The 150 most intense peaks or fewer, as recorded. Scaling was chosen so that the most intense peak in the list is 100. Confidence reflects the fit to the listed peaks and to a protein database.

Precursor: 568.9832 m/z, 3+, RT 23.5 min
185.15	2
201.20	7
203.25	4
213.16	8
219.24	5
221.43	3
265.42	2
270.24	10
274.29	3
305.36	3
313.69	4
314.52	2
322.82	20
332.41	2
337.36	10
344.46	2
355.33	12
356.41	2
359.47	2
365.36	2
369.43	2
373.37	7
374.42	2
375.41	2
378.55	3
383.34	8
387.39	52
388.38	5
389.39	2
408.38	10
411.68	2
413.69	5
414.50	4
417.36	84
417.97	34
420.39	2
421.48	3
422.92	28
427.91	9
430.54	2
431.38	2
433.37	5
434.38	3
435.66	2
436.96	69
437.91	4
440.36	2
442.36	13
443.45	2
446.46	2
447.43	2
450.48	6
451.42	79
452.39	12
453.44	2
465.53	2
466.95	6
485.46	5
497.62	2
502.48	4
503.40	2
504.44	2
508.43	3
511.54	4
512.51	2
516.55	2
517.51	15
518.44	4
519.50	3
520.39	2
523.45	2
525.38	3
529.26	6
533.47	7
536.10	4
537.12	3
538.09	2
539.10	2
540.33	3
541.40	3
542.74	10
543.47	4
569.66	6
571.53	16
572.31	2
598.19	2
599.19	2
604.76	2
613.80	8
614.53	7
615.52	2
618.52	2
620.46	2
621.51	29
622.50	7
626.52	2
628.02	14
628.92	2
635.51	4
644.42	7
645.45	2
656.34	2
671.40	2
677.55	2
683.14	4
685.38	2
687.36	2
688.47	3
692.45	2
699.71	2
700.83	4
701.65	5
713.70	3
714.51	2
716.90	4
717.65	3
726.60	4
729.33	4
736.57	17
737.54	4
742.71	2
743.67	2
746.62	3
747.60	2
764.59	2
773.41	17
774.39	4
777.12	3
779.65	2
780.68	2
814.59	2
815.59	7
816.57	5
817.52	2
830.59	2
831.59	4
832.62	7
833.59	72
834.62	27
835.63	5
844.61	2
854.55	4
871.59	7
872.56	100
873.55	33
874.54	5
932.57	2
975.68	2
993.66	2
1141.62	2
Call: (itraq8)-HSDEVPDGIK(itraq8), 99%
Calculated monoisotopic mass: 1703.9304 Da; Matched intensity: 60%; Bond coverage: 8 of 9; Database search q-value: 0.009; Protein: ERO1-like protein alpha (Ero1a, Q8R4A1); Residues: 105-114; Specificity: one end was not made by the enzyme; Order taken from the database: S2-D3
Interpreted peaks: b5 872.56, y5(2+) 417.36, y1 451.42, y5 833.59, b5(2+) 436.96, b4(2+) 387.39, b5 M+1 873.55, y3 621.51, y5 M+1 834.62, b3(2+) 322.82, b4 773.41, y4 736.57, b8(2+) 571.53, b9(2+) 628.02, b1 442.36, y1 M+1 452.39, b7(2+) 542.74, y5-H2O(2+) 408.38, b5-H2O(2+) 427.91, y3 M+1 622.50, b3 644.42, y4 M+1 737.54, b4 M+1 774.39, b3 M+1 645.45, y6 932.57, b8 1141.62, b1 M+1 443.45

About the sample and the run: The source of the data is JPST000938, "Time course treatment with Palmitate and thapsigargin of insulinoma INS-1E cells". Derived from Rattus rattus. Sample conditions: material: INS-1E insulinoma cells; strain: INS-1E. The enzyme used for digestion was trypsin. Spectra were recorded on LTQ Orbitrap Velos using CID fragmentation. Low-resolution MS/MS; allow 0.5 m/z on fragment masses.